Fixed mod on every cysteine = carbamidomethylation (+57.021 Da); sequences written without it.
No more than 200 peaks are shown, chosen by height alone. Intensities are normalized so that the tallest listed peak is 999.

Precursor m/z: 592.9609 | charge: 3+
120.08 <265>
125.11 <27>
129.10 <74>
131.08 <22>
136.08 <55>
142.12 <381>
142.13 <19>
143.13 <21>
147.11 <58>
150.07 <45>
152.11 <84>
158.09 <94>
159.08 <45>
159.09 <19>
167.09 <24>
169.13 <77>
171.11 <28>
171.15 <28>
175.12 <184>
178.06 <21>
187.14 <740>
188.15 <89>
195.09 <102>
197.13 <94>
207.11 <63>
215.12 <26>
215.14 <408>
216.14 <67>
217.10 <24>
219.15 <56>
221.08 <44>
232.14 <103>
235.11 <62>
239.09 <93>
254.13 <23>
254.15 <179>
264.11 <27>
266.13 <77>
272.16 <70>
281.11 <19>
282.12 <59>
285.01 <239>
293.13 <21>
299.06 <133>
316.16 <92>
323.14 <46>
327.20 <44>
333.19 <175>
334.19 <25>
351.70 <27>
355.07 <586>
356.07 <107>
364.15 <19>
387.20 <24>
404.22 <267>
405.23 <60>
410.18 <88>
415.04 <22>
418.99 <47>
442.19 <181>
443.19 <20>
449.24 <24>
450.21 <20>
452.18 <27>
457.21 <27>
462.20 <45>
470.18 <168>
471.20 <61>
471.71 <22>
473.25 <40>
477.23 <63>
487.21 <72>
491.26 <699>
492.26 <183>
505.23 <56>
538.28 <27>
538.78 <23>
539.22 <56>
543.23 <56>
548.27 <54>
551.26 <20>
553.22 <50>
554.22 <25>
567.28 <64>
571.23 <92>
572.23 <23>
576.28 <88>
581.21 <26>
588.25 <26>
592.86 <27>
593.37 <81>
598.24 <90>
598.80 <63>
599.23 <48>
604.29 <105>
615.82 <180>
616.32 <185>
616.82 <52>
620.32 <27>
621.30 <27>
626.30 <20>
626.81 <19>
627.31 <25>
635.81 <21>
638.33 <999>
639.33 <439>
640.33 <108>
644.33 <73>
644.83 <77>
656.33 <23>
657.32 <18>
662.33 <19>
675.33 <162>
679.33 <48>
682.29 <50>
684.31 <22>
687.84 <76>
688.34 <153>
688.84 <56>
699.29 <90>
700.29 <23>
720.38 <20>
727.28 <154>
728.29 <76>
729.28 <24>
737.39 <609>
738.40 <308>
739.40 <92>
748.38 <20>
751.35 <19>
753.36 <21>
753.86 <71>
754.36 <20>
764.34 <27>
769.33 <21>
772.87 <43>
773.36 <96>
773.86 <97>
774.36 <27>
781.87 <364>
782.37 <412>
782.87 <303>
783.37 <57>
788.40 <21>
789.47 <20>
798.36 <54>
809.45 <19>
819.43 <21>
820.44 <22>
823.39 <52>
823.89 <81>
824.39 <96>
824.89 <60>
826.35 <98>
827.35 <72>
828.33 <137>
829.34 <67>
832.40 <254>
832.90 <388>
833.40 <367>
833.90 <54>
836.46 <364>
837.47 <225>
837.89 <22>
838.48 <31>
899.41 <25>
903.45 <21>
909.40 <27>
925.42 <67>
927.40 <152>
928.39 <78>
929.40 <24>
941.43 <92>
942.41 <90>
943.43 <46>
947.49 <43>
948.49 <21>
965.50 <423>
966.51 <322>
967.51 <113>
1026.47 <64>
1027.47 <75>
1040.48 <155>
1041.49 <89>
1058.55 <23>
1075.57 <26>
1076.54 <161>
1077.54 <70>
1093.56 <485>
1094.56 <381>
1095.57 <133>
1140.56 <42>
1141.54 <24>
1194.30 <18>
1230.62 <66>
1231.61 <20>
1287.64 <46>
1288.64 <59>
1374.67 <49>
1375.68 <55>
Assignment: ITGMSGHQEVVFSATGR
Posterior probability: 99%
PTMs: none | Chemical formula: C75H121N23O25S | Theoretical neutral mass: 1775.8625 Da | Precursor error: -0.9 ppm | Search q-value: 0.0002 | Protein: DNA topoisomerase 1 (topA, P9WG49) | Order not shown by the fragments: none
Peak assignments:
  120.08 Imm-F
  131.08 internal TG-CO
  158.09 y(1)-NH3
  159.08 internal TG
  167.09 internal GH-CO
  175.12 y(1)
  187.14 a(2)
  188.15 a(2) 13C
  195.09 internal GH
  197.13 b(2)-H2O
  207.11 internal FS-CO
  215.12 y(2)-NH3
  215.14 b(2)
  216.14 b(2) 13C
  217.10 internal FS-H2O
  232.14 y(2)
  235.11 internal FS
  254.15 b(3)-H2O
  264.11 internal SGH-H2O
  266.13 internal HQ
  272.16 b(3)
  282.12 internal SGH
  316.16 y(3)-NH3
  323.14 internal GHQ
  333.19 y(3)
  334.19 y(3) 13C
  387.20 y(4)-NH3
  404.22 y(4)
  405.23 y(4) 13C
  410.18 internal SGHQ
  452.18 internal GHQE
  462.20 b(9)-H2O(2+)
  473.25 y(5)-H2O
  491.26 y(5)
  492.26 y(5) 13C
  538.28 y(10)-H2O(2+)
  538.78 y(10)-H2O(2+) 13C
  615.82 y(11)(2+)
  616.32 y(11)(2+) 13C
  616.82 y(11)(2+) 13C2
  620.32 y(6)-H2O
  621.30 y(6)-NH3
  635.81 y(12)-NH3(2+)
  638.33 y(6)
  639.33 y(6) 13C
  640.33 y(6) 13C2
  644.33 y(12)(2+)
  644.83 y(12)(2+) 13C
  679.33 y(13)-NH3(2+)
  684.31 b(7)
  687.84 y(13)(2+)
  720.38 y(7)-NH3
  737.39 y(7)
  738.40 y(7) 13C
  739.40 y(7) 13C2
  753.36 y(14)(2+)
  772.87 y(15)-H2O(2+)
  781.87 y(15)(2+)
  782.37 y(15)(2+) 13C
  782.87 y(15)(2+) 13C2
  783.37 y(15)(2+) 13C3
  819.43 y(8)-NH3
  820.44 y(8)-NH3 13C
  823.39 y(16)-H2O(2+)
  823.89 y(16)-NH3(2+)
  824.39 y(16)-NH3(2+) 13C
  824.89 y(16)-NH3(2+) 13C2
  832.40 y(16)(2+)
  832.90 y(16)(2+) 13C
  833.40 y(16)(2+) 13C2
  833.90 y(16)(2+) 13C3
  836.46 y(8)
  837.47 y(8) 13C
  838.48 y(8) 13C2
  947.49 y(9)-H2O
  948.49 y(9)-H2O 13C
  965.50 y(9)
  966.51 y(9) 13C
  967.51 y(9) 13C2
  1040.48 b(10)
  1041.49 b(10) 13C
  1075.57 y(10)-H2O
  1076.54 y(10)-NH3
  1077.54 y(10)-NH3 13C
  1093.56 y(10)
  1094.56 y(10) 13C
  1095.57 y(10) 13C2
  1230.62 y(11)
  1231.61 y(11) 13C
  1287.64 y(12)
  1288.64 y(12) 13C
  1374.67 y(13)
  1375.68 y(13) 13C

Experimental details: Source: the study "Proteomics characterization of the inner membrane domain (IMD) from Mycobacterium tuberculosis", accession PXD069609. Sample species: Mycobacterium tuberculosis TBR27. Membrane domains of Mycobacterium tuberculosis were separated by sucrose density gradient into the inner membrane domain (IMD) and the conventional plasma membrane-cell wall fraction (PM-CW). Proteomes were compared in biological triplicates. A separate IP experiment used PyrD-HA to purify IMD vesicles, with wild-type as negative control. The sample: material: inner membrane domain fraction; medium: Middlebrook 7H9 with OADC. Digested with trypsin. Spectra from Q Exactive.